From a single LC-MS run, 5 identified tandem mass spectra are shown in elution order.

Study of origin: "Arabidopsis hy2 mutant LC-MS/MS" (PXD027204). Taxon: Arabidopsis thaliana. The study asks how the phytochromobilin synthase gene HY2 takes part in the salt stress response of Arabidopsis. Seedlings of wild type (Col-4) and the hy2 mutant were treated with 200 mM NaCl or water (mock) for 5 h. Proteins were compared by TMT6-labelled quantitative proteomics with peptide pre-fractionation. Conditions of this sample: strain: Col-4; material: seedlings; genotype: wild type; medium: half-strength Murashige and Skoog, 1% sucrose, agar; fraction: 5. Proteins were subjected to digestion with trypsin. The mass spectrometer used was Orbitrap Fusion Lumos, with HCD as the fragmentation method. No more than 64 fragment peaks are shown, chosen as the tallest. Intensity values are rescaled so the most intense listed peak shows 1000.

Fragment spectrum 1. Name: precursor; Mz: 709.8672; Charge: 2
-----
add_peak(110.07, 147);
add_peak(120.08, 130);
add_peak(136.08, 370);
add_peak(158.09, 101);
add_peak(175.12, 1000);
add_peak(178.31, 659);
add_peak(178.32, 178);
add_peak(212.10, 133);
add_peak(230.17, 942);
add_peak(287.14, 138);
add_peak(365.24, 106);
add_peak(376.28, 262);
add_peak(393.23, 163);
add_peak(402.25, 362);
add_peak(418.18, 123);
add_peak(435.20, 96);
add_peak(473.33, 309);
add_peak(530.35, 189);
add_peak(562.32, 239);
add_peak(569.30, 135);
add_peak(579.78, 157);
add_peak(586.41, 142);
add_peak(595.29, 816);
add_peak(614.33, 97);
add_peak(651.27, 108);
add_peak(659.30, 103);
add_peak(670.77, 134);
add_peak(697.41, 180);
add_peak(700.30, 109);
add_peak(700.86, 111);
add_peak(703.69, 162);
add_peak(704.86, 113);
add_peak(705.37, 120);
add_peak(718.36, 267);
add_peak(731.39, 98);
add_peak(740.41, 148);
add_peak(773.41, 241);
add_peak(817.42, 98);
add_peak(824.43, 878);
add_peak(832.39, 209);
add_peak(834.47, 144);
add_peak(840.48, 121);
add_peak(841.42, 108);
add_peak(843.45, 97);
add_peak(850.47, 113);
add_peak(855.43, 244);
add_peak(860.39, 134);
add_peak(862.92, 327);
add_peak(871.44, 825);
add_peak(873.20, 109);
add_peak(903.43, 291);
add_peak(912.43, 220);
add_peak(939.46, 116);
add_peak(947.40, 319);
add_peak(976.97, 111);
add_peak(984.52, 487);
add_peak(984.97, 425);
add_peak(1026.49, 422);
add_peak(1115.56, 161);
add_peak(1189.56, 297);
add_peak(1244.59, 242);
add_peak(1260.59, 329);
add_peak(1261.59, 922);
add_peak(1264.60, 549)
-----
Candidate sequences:
1) [TMT6plex]-YSDLYLMER (prob. 99%)
Share of listed intensity explained: 40%
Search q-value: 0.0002
Measured neutral mass: 1417.720 Da
Explained peaks:
-----
add_peak(110.07, 147) <unassigned>;
add_peak(120.08, 130) <unassigned>;
add_peak(136.08, 370) <immonium Y>;
add_peak(158.09, 101) <y1-NH3>;
add_peak(175.12, 1000) <y1>;
add_peak(178.31, 659) <unassigned>;
add_peak(178.32, 178) <unassigned>;
add_peak(212.10, 133) <unassigned>;
add_peak(230.17, 942) <whole tag>;
add_peak(287.14, 138) <y2-NH3>;
add_peak(365.24, 106) <a1>;
add_peak(376.28, 262) <unassigned>;
add_peak(393.23, 163) <b1>;
add_peak(402.25, 362) <unassigned>;
add_peak(418.18, 123) <y3-NH3>;
add_peak(435.20, 96) <y3>;
add_peak(473.33, 309) <unassigned>;
add_peak(530.35, 189) <unassigned>;
add_peak(562.32, 239) <unassigned>;
add_peak(569.30, 135) <unassigned>;
add_peak(579.78, 157) <unassigned>;
add_peak(586.41, 142) <unassigned>;
add_peak(595.29, 816) <b3>;
add_peak(614.33, 97) <unassigned>;
add_peak(651.27, 108) <unassigned>;
add_peak(659.30, 103) <unassigned>;
add_peak(670.77, 134) <unassigned>;
add_peak(697.41, 180) <unassigned>;
add_peak(700.30, 109) <unassigned>;
add_peak(700.86, 111) <prec-H2O(2+)>;
add_peak(703.69, 162) <unassigned>;
add_peak(704.86, 113) <unassigned>;
add_peak(705.37, 120) <unassigned>;
add_peak(718.36, 267) <unassigned>;
add_peak(731.39, 98) <unassigned>;
add_peak(740.41, 148) <unassigned>;
add_peak(773.41, 241) <unassigned>;
add_peak(817.42, 98) <unassigned>;
add_peak(824.43, 878) <y6>;
add_peak(832.39, 209) <unassigned>;
add_peak(834.47, 144) <unassigned>;
add_peak(840.48, 121) <unassigned>;
add_peak(841.42, 108) <unassigned>;
add_peak(843.45, 97) <a5>;
add_peak(850.47, 113) <unassigned>;
add_peak(855.43, 244) <unassigned>;
add_peak(860.39, 134) <unassigned>;
add_peak(862.92, 327) <unassigned>;
add_peak(871.44, 825) <b5>;
add_peak(873.20, 109) <unassigned>;
add_peak(903.43, 291) <unassigned>;
add_peak(912.43, 220) <unassigned>;
add_peak(939.46, 116) <y7>;
add_peak(947.40, 319) <unassigned>;
add_peak(976.97, 111) <unassigned>;
add_peak(984.52, 487) <b6>;
add_peak(984.97, 425) <unassigned>;
add_peak(1026.49, 422) <y8>;
add_peak(1115.56, 161) <b7>;
add_peak(1189.56, 297) <unassigned>;
add_peak(1244.59, 242) <unassigned>;
add_peak(1260.59, 329) <unassigned>;
add_peak(1261.59, 922) <unassigned>;
add_peak(1264.60, 549) <unassigned>
-----

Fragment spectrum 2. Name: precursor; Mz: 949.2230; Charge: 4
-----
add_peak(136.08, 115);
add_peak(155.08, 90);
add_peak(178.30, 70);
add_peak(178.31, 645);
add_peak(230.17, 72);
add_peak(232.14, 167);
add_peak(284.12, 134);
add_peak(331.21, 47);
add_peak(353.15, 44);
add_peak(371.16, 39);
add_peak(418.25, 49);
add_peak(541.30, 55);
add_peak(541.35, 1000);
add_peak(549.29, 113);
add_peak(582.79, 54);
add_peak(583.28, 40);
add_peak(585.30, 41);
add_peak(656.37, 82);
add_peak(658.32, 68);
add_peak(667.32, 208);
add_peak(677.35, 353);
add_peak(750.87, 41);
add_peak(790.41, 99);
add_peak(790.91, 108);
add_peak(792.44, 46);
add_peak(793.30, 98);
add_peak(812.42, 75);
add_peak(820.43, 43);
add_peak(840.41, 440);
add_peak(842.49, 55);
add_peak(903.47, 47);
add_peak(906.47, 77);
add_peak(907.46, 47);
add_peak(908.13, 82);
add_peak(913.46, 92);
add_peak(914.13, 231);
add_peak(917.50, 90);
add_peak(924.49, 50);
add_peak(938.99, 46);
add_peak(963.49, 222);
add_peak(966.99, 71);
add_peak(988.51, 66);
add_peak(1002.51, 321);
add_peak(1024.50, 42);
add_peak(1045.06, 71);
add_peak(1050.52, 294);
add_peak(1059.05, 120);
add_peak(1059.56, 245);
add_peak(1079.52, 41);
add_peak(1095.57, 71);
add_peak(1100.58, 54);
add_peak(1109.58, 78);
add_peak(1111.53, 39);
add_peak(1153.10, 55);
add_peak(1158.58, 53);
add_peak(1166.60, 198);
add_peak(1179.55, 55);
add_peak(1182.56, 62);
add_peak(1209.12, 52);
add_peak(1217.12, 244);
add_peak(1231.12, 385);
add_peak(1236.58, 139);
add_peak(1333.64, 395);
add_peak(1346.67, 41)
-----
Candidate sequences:
1) [TMT6plex]-TSMQYPSTGIAGRPQAGALTNEPGESGSYDPLVGR (prob. 99%)
Share of listed intensity explained: 69%
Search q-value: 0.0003
Protein's organism: Arabidopsis thaliana
Measured neutral mass: 3792.863 Da
Explained peaks:
-----
add_peak(136.08, 115) <immonium Y>;
add_peak(155.08, 90) <int PG>;
add_peak(178.30, 70) <unassigned>;
add_peak(178.31, 645) <unassigned>;
add_peak(230.17, 72) <whole tag>;
add_peak(232.14, 167) <y2>;
add_peak(284.12, 134) <int EPG>;
add_peak(331.21, 47) <y3>;
add_peak(353.15, 44) <unassigned>;
add_peak(371.16, 39) <int PGES>;
add_peak(418.25, 49) <b2>;
add_peak(541.30, 55) <unassigned>;
add_peak(541.35, 1000) <y5>;
add_peak(549.29, 113) <b3>;
add_peak(582.79, 54) <unassigned>;
add_peak(583.28, 40) <unassigned>;
add_peak(585.30, 41) <unassigned>;
add_peak(656.37, 82) <y6>;
add_peak(658.32, 68) <y13-H2O(2+)>;
add_peak(667.32, 208) <y13(2+)>;
add_peak(677.35, 353) <b4>;
add_peak(750.87, 41) <unassigned>;
add_peak(790.41, 99) <b13(2+)>;
add_peak(790.91, 108) <b13(2+) isotope>;
add_peak(792.44, 46) <unassigned>;
add_peak(793.30, 98) <unassigned>;
add_peak(812.42, 75) <a5>;
add_peak(820.43, 43) <unassigned>;
add_peak(840.41, 440) <b5>;
add_peak(842.49, 55) <unassigned>;
add_peak(903.47, 47) <unassigned>;
add_peak(906.47, 77) <y8>;
add_peak(907.46, 47) <unassigned>;
add_peak(908.13, 82) <unassigned>;
add_peak(913.46, 92) <unassigned>;
add_peak(914.13, 231) <unassigned>;
add_peak(917.50, 90) <unassigned>;
add_peak(924.49, 50) <unassigned>;
add_peak(938.99, 46) <unassigned>;
add_peak(963.49, 222) <y9>;
add_peak(966.99, 71) <b17(2+)>;
add_peak(988.51, 66) <unassigned>;
add_peak(1002.51, 321) <b18(2+)>;
add_peak(1024.50, 42) <b7>;
add_peak(1045.06, 71) <unassigned>;
add_peak(1050.52, 294) <y10>;
add_peak(1059.05, 120) <b19(2+)>;
add_peak(1059.56, 245) <b19(2+) isotope>;
add_peak(1079.52, 41) <unassigned>;
add_peak(1095.57, 71) <unassigned>;
add_peak(1100.58, 54) <b20-H2O(2+)>;
add_peak(1109.58, 78) <b20(2+)>;
add_peak(1111.53, 39) <unassigned>;
add_peak(1153.10, 55) <unassigned>;
add_peak(1158.58, 53) <unassigned>;
add_peak(1166.60, 198) <b21(2+)>;
add_peak(1179.55, 55) <unassigned>;
add_peak(1182.56, 62) <b9>;
add_peak(1209.12, 52) <unassigned>;
add_peak(1217.12, 244) <unassigned>;
add_peak(1231.12, 385) <b22(2+)>;
add_peak(1236.58, 139) <y12>;
add_peak(1333.64, 395) <y13>;
add_peak(1346.67, 41) <unassigned>
-----

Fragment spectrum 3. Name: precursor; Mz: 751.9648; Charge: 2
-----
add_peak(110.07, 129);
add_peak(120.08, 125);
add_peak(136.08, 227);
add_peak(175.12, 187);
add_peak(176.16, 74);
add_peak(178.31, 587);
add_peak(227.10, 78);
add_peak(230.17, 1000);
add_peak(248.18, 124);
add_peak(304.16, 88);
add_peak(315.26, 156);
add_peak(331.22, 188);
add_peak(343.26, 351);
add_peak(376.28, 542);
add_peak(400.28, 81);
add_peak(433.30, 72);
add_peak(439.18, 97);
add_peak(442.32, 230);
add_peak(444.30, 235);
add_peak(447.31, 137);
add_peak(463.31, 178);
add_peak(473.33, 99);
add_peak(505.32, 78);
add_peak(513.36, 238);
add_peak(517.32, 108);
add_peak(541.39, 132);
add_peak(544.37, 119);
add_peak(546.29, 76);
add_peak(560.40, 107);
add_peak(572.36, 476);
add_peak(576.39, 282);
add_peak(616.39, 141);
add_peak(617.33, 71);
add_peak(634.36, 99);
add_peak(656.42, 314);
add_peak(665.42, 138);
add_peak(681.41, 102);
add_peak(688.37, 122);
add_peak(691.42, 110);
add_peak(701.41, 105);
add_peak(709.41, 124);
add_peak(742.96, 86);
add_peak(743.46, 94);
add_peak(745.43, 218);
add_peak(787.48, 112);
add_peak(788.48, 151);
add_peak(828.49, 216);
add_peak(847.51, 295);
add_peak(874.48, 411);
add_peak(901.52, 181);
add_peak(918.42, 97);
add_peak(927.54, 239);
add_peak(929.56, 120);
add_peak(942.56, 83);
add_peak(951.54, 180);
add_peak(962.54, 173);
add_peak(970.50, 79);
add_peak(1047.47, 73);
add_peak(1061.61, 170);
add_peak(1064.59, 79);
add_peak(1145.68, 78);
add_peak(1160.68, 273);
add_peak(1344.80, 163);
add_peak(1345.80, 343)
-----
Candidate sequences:
1) [TMT6plex]-IVVDGVDISK[TMT6plex] (prob. 99%)
Share of listed intensity explained: 39%
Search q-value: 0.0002
Measured neutral mass: 1501.915 Da
Explained peaks:
-----
add_peak(110.07, 129) <unassigned>;
add_peak(120.08, 125) <unassigned>;
add_peak(136.08, 227) <unassigned>;
add_peak(175.12, 187) <unassigned>;
add_peak(176.16, 74) <unassigned>;
add_peak(178.31, 587) <unassigned>;
add_peak(227.10, 78) <unassigned>;
add_peak(230.17, 1000) <whole tag>;
add_peak(248.18, 124) <unassigned>;
add_peak(304.16, 88) <unassigned>;
add_peak(315.26, 156) <a1>;
add_peak(331.22, 188) <unassigned>;
add_peak(343.26, 351) <b1>;
add_peak(376.28, 542) <y1>;
add_peak(400.28, 81) <unassigned>;
add_peak(433.30, 72) <unassigned>;
add_peak(439.18, 97) <unassigned>;
add_peak(442.32, 230) <b2>;
add_peak(444.30, 235) <unassigned>;
add_peak(447.31, 137) <unassigned>;
add_peak(463.31, 178) <y2>;
add_peak(473.33, 99) <unassigned>;
add_peak(505.32, 78) <unassigned>;
add_peak(513.36, 238) <unassigned>;
add_peak(517.32, 108) <unassigned>;
add_peak(541.39, 132) <b3>;
add_peak(544.37, 119) <unassigned>;
add_peak(546.29, 76) <unassigned>;
add_peak(560.40, 107) <unassigned>;
add_peak(572.36, 476) <unassigned>;
add_peak(576.39, 282) <y3>;
add_peak(616.39, 141) <unassigned>;
add_peak(617.33, 71) <unassigned>;
add_peak(634.36, 99) <unassigned>;
add_peak(656.42, 314) <b4>;
add_peak(665.42, 138) <unassigned>;
add_peak(681.41, 102) <unassigned>;
add_peak(688.37, 122) <unassigned>;
add_peak(691.42, 110) <y4>;
add_peak(701.41, 105) <unassigned>;
add_peak(709.41, 124) <unassigned>;
add_peak(742.96, 86) <prec-H2O(2+)>;
add_peak(743.46, 94) <prec-NH3(2+)>;
add_peak(745.43, 218) <unassigned>;
add_peak(787.48, 112) <unassigned>;
add_peak(788.48, 151) <unassigned>;
add_peak(828.49, 216) <unassigned>;
add_peak(847.51, 295) <y6>;
add_peak(874.48, 411) <unassigned>;
add_peak(901.52, 181) <unassigned>;
add_peak(918.42, 97) <unassigned>;
add_peak(927.54, 239) <b7>;
add_peak(929.56, 120) <unassigned>;
add_peak(942.56, 83) <unassigned>;
add_peak(951.54, 180) <unassigned>;
add_peak(962.54, 173) <y7>;
add_peak(970.50, 79) <unassigned>;
add_peak(1047.47, 73) <unassigned>;
add_peak(1061.61, 170) <y8>;
add_peak(1064.59, 79) <unassigned>;
add_peak(1145.68, 78) <unassigned>;
add_peak(1160.68, 273) <y9>;
add_peak(1344.80, 163) <unassigned>;
add_peak(1345.80, 343) <unassigned>
-----

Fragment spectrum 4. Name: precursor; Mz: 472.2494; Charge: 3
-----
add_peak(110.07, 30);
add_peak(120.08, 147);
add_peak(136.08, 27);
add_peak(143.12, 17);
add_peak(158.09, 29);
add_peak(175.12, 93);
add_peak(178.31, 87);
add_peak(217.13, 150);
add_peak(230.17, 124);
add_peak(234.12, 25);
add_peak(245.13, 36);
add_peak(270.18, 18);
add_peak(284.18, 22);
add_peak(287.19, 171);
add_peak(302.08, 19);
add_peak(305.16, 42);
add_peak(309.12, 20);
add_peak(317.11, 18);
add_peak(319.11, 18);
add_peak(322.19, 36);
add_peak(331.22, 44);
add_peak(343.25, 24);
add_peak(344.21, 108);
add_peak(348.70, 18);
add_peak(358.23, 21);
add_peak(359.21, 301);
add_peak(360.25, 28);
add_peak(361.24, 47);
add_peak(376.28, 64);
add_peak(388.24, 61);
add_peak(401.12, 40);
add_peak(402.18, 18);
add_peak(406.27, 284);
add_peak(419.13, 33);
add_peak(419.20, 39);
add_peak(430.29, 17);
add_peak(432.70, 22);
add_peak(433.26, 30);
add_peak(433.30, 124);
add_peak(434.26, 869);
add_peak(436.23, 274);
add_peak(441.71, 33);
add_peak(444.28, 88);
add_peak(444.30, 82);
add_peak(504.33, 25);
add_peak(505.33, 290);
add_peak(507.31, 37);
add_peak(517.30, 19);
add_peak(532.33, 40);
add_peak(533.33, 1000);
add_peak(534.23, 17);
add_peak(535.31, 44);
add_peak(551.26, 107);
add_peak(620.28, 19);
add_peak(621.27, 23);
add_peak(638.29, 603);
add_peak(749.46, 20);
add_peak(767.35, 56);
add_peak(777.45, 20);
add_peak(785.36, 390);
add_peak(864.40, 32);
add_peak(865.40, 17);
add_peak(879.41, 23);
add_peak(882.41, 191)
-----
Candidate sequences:
1) [TMT6plex]-GFVPFSDNFR (prob. 99%)
Share of listed intensity explained: 76%
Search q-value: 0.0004
Measured neutral mass: 1413.726 Da
Explained peaks:
-----
add_peak(110.07, 30) <unassigned>;
add_peak(120.08, 147) <immonium F>;
add_peak(136.08, 27) <unassigned>;
add_peak(143.12, 17) <unassigned>;
add_peak(158.09, 29) <y1-NH3>;
add_peak(175.12, 93) <y1>;
add_peak(178.31, 87) <unassigned>;
add_peak(217.13, 150) <int PF-CO>;
add_peak(230.17, 124) <whole tag>;
add_peak(234.12, 25) <unassigned>;
add_peak(245.13, 36) <int PF>;
add_peak(270.18, 18) <unassigned>;
add_peak(284.18, 22) <unassigned>;
add_peak(287.19, 171) <b1>;
add_peak(302.08, 19) <unassigned>;
add_peak(305.16, 42) <y2-NH3>;
add_peak(309.12, 20) <unassigned>;
add_peak(317.11, 18) <int SDN>;
add_peak(319.11, 18) <unassigned>;
add_peak(322.19, 36) <y2>;
add_peak(331.22, 44) <unassigned>;
add_peak(343.25, 24) <unassigned>;
add_peak(344.21, 108) <unassigned>;
add_peak(348.70, 18) <unassigned>;
add_peak(358.23, 21) <unassigned>;
add_peak(359.21, 301) <unassigned>;
add_peak(360.25, 28) <unassigned>;
add_peak(361.24, 47) <unassigned>;
add_peak(376.28, 64) <unassigned>;
add_peak(388.24, 61) <unassigned>;
add_peak(401.12, 40) <unassigned>;
add_peak(402.18, 18) <unassigned>;
add_peak(406.27, 284) <a2>;
add_peak(419.13, 33) <unassigned>;
add_peak(419.20, 39) <y3-NH3>;
add_peak(430.29, 17) <unassigned>;
add_peak(432.70, 22) <y7-H2O(2+)>;
add_peak(433.26, 30) <unassigned>;
add_peak(433.30, 124) <unassigned>;
add_peak(434.26, 869) <b2>;
add_peak(436.23, 274) <y3>;
add_peak(441.71, 33) <y7(2+)>;
add_peak(444.28, 88) <unassigned>;
add_peak(444.30, 82) <unassigned>;
add_peak(504.33, 25) <unassigned>;
add_peak(505.33, 290) <a3>;
add_peak(507.31, 37) <unassigned>;
add_peak(517.30, 19) <unassigned>;
add_peak(532.33, 40) <unassigned>;
add_peak(533.33, 1000) <b3>;
add_peak(534.23, 17) <y4-NH3>;
add_peak(535.31, 44) <unassigned>;
add_peak(551.26, 107) <y4>;
add_peak(620.28, 19) <y5-H2O>;
add_peak(621.27, 23) <y5-NH3>;
add_peak(638.29, 603) <y5>;
add_peak(749.46, 20) <a5>;
add_peak(767.35, 56) <y6-H2O>;
add_peak(777.45, 20) <b5>;
add_peak(785.36, 390) <y6>;
add_peak(864.40, 32) <y7-H2O>;
add_peak(865.40, 17) <unassigned>;
add_peak(879.41, 23) <unassigned>;
add_peak(882.41, 191) <y7>
-----

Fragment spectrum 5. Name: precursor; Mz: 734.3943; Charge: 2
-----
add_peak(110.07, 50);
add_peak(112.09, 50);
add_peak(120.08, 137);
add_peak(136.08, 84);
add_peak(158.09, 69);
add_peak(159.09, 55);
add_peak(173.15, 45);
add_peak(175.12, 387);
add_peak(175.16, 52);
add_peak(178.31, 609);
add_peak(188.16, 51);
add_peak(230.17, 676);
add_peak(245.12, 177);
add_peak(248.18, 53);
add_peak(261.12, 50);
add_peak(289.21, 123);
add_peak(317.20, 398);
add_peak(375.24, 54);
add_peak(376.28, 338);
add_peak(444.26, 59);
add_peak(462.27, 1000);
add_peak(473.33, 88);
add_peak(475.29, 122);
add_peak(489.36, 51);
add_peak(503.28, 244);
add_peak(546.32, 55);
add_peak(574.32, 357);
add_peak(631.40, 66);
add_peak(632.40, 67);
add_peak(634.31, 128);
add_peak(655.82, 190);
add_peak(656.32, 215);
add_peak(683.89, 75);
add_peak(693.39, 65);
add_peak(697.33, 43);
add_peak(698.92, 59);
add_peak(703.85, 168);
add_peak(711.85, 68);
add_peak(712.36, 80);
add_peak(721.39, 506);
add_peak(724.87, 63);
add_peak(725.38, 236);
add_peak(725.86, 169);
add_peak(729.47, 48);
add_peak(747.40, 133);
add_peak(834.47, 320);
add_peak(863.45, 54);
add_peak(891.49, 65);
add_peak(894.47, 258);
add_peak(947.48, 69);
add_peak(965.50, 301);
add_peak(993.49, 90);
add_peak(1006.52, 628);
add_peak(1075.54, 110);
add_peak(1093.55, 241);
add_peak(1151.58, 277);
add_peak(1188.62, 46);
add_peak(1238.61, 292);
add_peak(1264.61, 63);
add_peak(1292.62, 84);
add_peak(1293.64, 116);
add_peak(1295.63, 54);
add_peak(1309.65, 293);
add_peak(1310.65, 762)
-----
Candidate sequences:
1) [TMT6plex]-SWAFIGDSISR (prob. 99%)
Share of listed intensity explained: 61%
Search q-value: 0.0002
Measured neutral mass: 1466.774 Da
Explained peaks:
-----
add_peak(110.07, 50) <unassigned>;
add_peak(112.09, 50) <immonium R-NH3>;
add_peak(120.08, 137) <immonium F>;
add_peak(136.08, 84) <unassigned>;
add_peak(158.09, 69) <y1-NH3>;
add_peak(159.09, 55) <immonium W>;
add_peak(173.15, 45) <unassigned>;
add_peak(175.12, 387) <y1>;
add_peak(175.16, 52) <unassigned>;
add_peak(178.31, 609) <unassigned>;
add_peak(188.16, 51) <unassigned>;
add_peak(230.17, 676) <whole tag>;
add_peak(245.12, 177) <y2-NH3>;
add_peak(248.18, 53) <unassigned>;
add_peak(261.12, 50) <unassigned>;
add_peak(289.21, 123) <a1>;
add_peak(317.20, 398) <b1>;
add_peak(375.24, 54) <y3>;
add_peak(376.28, 338) <unassigned>;
add_peak(444.26, 59) <y4-H2O>;
add_peak(462.27, 1000) <y4>;
add_peak(473.33, 88) <unassigned>;
add_peak(475.29, 122) <a2>;
add_peak(489.36, 51) <unassigned>;
add_peak(503.28, 244) <b2>;
add_peak(546.32, 55) <a3>;
add_peak(574.32, 357) <b3>;
add_peak(631.40, 66) <unassigned>;
add_peak(632.40, 67) <unassigned>;
add_peak(634.31, 128) <y6>;
add_peak(655.82, 190) <unassigned>;
add_peak(656.32, 215) <unassigned>;
add_peak(683.89, 75) <unassigned>;
add_peak(693.39, 65) <a4>;
add_peak(697.33, 43) <unassigned>;
add_peak(698.92, 59) <unassigned>;
add_peak(703.85, 168) <unassigned>;
add_peak(711.85, 68) <unassigned>;
add_peak(712.36, 80) <unassigned>;
add_peak(721.39, 506) <b4>;
add_peak(724.87, 63) <unassigned>;
add_peak(725.38, 236) <prec-H2O(2+)>;
add_peak(725.86, 169) <unassigned>;
add_peak(729.47, 48) <unassigned>;
add_peak(747.40, 133) <y7>;
add_peak(834.47, 320) <b5>;
add_peak(863.45, 54) <unassigned>;
add_peak(891.49, 65) <b6>;
add_peak(894.47, 258) <y8>;
add_peak(947.48, 69) <unassigned>;
add_peak(965.50, 301) <y9>;
add_peak(993.49, 90) <unassigned>;
add_peak(1006.52, 628) <b7>;
add_peak(1075.54, 110) <b8-H2O>;
add_peak(1093.55, 241) <b8>;
add_peak(1151.58, 277) <y10>;
add_peak(1188.62, 46) <b9-H2O>;
add_peak(1238.61, 292) <unassigned>;
add_peak(1264.61, 63) <unassigned>;
add_peak(1292.62, 84) <unassigned>;
add_peak(1293.64, 116) <unassigned>;
add_peak(1295.63, 54) <unassigned>;
add_peak(1309.65, 293) <unassigned>;
add_peak(1310.65, 762) <unassigned>
-----